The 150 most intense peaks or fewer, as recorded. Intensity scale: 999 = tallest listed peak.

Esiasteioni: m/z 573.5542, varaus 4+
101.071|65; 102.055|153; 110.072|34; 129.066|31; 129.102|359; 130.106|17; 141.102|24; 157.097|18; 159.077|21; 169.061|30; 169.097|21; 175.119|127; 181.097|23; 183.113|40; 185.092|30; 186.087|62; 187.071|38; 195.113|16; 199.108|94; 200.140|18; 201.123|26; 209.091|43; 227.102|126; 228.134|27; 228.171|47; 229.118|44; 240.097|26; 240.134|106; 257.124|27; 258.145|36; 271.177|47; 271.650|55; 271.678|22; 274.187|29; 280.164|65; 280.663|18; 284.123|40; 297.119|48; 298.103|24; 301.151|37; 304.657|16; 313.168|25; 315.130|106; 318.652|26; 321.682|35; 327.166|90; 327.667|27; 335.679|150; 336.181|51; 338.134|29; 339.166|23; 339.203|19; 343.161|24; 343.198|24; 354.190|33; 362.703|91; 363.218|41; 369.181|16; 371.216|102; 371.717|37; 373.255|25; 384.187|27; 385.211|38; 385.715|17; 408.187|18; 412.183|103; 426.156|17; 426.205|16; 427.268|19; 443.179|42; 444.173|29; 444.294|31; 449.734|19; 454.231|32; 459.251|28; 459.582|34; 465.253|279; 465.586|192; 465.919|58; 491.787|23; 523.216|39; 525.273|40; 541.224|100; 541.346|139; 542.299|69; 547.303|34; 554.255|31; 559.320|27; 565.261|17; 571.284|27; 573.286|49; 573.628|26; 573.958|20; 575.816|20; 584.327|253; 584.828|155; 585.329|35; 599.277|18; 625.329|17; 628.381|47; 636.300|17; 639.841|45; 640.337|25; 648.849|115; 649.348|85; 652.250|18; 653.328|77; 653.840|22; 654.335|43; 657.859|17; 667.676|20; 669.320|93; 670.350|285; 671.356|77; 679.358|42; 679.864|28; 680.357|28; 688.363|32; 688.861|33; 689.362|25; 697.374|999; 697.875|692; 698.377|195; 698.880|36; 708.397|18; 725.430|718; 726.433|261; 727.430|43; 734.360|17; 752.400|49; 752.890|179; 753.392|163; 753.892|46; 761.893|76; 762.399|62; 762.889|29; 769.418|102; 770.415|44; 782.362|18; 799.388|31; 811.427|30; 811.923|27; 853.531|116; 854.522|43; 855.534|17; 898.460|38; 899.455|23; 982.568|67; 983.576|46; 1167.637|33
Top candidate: VKDAQQVEPEGQEKPSPAVVR
Posterior probability: 99%
PTMs: none; Molecular formula: C98H163N29O34; Monoisotopic mass: 2290.1917 Da; Explained intensity: 80%; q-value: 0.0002; Source protein: Protein PRRC2C (Prrc2c, Q3TLH4); Residues: 2080-2100; Protein's organism: Mus musculus; Measured neutral mass: 2290.188 Da; Residues whose order the peaks leave open: V1-K2, A4-Q5, G11-Q12
Ion assignments: [(697.374, "y13(2+)"), (725.430, "y7"), (697.875, "y13(2+) M+1"), (670.350, "b6"), (465.253, "y13(3+)"), (726.433, "y7 M+1"), (584.327, "y11(2+)"), (698.377, "y13(2+) M+2"), (465.586, "y13(3+) M+1"), (752.890, "y14-18(2+)"), (753.392, "y14-18(2+) M+1"), (584.828, "y11(2+) M+1"), (102.055, "imm. E"), (335.679, "b6(2+)"), (541.346, "y5"), (175.119, "y1"), (227.102, "EP internal"), (853.531, "y8"), (648.849, "y12(2+)"), (315.130, "DAQ internal"), (240.134, "EK-18 internal"), (412.183, "PEGQ internal"), (769.418, "b7"), (541.224, "PEGQE internal"), (199.108, "b4-17(2+)"), (669.320, "PEGQEK internal"), (327.166, "b6-17(2+)"), (649.348, "y12(2+) M+1"), (671.356, "b6 M+1"), (653.328, "b6-17"), (761.893, "y14(2+)"), (542.299, "b5"), (982.568, "y9"), (101.071, "imm. Q"), (186.087, "GQ internal"), (762.399, "y14(2+) M+1"), (465.919, "y13(3+) M+2"), (271.650, "b5(2+)"), (336.181, "b6(2+) M+1"), (752.400, "b7-17"), (271.177, "y5(2+)"), (228.171, "b2"), (628.381, "y6"), (983.576, "y9 M+1"), (753.892, "y14-18(2+) M+2"), (639.841, "y12-18(2+)"), (229.118, "VE internal"), (770.415, "b7 M+1"), (727.430, "y7 M+2"), (654.335, "b6-17 M+1"), (209.091, "EP-18 internal"), (363.218, "y7(2+)"), (284.123, "PEG internal"), (187.071, "DA internal"), (898.460, "b8"), (385.211, "b7(2+)"), (258.145, "EK internal"), (698.880, "y13(2+) M+3"), (585.329, "y11(2+) M+2"), (547.303, "y10-17(2+)"), (1167.637, "y11"), (688.861, "y13-17(2+)"), (688.363, "y13-18(2+)"), (454.231, "QVEP internal"), (444.294, "y4"), (811.427, "y15(2+)"), (185.092, "PS internal"), (274.187, "y2"), (444.173, "EGQE internal"), (228.134, "QV internal"), (257.124, "QQ internal"), (327.667, "b6-17(2+) M+1"), (811.923, "y15(2+) M+1"), (201.123, "VE-28 internal"), (640.337, "y12-18(2+) M+1"), (689.362, "y13-17(2+) M+1"), (373.255, "y3"), (141.102, "PA-28 internal"), (343.198, "b3"), (491.787, "y9(2+)"), (271.678, "y5(2+) M+1"), (169.097, "PA internal"), (159.077, "DA-28 internal"), (575.816, "y11-17(2+)"), (449.734, "b8(2+)"), (427.268, "y8(2+)"), (200.140, "QV-28 internal"), (708.397, "y7-17"), (157.097, "PS-28 internal"), (385.715, "b7(2+) M+1")]

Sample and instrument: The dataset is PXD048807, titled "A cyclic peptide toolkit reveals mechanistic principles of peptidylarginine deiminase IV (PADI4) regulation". The sample was prepared from Mus musculus. Protease for the digest: trypsin. Acquisition: HCD on Q Exactive.